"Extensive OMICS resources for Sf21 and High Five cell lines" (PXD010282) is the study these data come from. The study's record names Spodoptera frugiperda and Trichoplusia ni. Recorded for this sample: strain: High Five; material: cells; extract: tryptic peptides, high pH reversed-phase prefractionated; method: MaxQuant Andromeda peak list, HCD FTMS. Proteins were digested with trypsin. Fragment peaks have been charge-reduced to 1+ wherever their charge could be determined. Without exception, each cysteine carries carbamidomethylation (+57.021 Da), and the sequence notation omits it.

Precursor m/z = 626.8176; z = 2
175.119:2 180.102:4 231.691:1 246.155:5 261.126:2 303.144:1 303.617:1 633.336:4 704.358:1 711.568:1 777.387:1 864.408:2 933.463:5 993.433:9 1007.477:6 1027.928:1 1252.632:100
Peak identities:
175.119 y1
246.155 y2
933.463 y9
777.387 b7
1007.477 b9
303.144 b2-NH3
1252.632 precursor
Proposed sequence: YREASGITEAR - 0.90
Mass error: -0.1 ppm
Bond coverage: 4 of 10
Source protein: 60 kDa SS-A/Ro ribonucleoprotein homolog (LOC113494479, A0A7E5VK22)
Residues: 580-590
Organism: Trichoplusia ni
Precursor neutral mass: 1251.621 Da
Order not shown by the fragments: Y1-R2, E3-I7, T8-E9